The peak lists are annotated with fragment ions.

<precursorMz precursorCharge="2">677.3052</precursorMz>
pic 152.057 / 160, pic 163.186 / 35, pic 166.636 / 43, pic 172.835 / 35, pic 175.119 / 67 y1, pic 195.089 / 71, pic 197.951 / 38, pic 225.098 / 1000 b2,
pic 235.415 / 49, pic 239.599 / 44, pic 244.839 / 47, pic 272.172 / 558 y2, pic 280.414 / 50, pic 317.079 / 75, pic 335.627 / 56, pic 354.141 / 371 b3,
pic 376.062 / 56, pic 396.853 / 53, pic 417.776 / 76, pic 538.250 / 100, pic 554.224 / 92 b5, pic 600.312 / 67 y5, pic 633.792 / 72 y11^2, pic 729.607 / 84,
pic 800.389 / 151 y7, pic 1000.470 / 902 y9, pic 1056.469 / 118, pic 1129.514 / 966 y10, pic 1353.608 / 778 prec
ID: SHEAEAEQAEPR
ID confidence: 99%
Other possibilities: none
Mods: none
Molecular formula: C54H84N18O23
Mass error: +0.1 ppm
Bond coverage: 7 of 11
Measured neutral mass: 1352.596 Da
Stretches of unproven order: A4-E5, A6-E7, Q8-E10

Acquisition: Derived from Mus musculus. Sample details: material: RNA pull-down eluate from differentiated neuronal cell lysate; extract: desthiobiotinylated RNA affinity purification. The proteins were cleaved with trypsin. Run on Q Exactive HF. The peak lists were processed by MaxQuant, which moves fragments of known charge to their 1+ m/z.